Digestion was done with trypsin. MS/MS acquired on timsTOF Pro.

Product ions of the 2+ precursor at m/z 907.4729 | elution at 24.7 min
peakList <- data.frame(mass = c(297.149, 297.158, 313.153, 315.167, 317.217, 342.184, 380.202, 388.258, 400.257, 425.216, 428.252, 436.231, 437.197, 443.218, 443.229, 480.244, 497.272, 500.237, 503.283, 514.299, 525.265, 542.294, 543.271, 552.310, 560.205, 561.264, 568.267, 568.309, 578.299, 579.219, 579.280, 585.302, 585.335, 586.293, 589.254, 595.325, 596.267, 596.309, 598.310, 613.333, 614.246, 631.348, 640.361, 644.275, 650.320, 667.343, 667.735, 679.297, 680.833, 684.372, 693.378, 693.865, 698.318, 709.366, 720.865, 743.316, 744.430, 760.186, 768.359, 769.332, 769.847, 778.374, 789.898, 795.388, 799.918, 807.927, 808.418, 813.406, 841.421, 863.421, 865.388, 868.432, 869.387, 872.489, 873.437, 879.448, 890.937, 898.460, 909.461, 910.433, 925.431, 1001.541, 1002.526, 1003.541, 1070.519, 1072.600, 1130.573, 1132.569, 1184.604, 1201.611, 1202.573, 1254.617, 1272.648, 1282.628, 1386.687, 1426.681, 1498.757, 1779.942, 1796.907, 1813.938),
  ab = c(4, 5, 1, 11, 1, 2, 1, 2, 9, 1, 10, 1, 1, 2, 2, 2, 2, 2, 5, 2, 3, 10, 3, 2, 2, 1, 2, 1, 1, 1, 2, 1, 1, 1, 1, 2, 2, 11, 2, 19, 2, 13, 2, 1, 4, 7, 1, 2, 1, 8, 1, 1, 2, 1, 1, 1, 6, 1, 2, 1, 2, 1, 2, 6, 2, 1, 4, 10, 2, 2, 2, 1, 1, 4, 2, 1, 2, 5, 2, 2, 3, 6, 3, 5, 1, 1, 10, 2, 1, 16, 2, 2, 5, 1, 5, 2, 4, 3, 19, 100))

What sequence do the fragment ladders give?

Neutral mass 1812.931 Da (precursor m/z 907.4729, 2+).

y series from the C-terminal end, starting value H2O + H+ (19.018):
y(n) 317.217: +298.199 = residues left unassigned
y(n) 388.258: +71.041 = A
y(n) 503.283: +115.025 = D
y(n) 631.348: +128.065 = Q
y(n) 744.430: +113.082 = L/I
y(n) 872.489: +128.059 = Q
y(n) 1001.541: +129.052 = E
y(n) 1130.573: +129.032 = E
y(n) 1201.611: +71.038 = A
y(n) 1272.648: +71.037 = A
y(n) 1386.687: +114.039 = N
Gap from the last y ion to MH+: 427.25 = residues left unassigned

From the N-terminus, the b series, with one proton (1.007) as its origin:
b(n) 315.167: +314.160 = tentatively K + W, order unknown
b(n) 428.252: +113.085 = L/I
b(n) 542.294: +114.042 = N
b(n) 613.333: +71.039 = A
b(n) 684.372: +71.039 = A
b(n) 813.406: +129.034 = E
b(n) 1070.519: +257.113 = tentatively A + W, or E + Q, order unknown
b(n) 1426.681: +356.162 = residues left unassigned

What the steps support is <314.160>LNAAEEQLQDA<298.199>; they leave the rest open. Leu and Ile weigh the same, so both are written L.

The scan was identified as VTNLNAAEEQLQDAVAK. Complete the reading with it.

314.160 = VTN (calculated 314.159)
298.199 = VAK (calculated 298.200)
Calculated mass 1812.922 Da; observed 1812.931 Da.

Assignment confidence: 0.99
What each peak is: precursor 1813.938, b6 613.333, y11 1201.611, y6 631.348, b6-NH3 596.309, b3 315.167, b4 428.252, y10 1130.573, b8 813.406, b5 542.294, a4 400.257, b7 684.372, b7-NH3 667.343, y9 1001.541, y7 744.430, y5 503.283, y13 1386.687, y12 1272.648, b3-H2O 297.158, precursor-H2O 2+ 898.460, y8 872.489, b9-NH3 925.431, b5-NH3 525.265, a5 514.299, int(EEQL) 500.237, b6-H2O 595.325, b13 1426.681, int(TNLN) 443.229, y4 388.258, y3 317.217, a6 585.335, b10 1070.519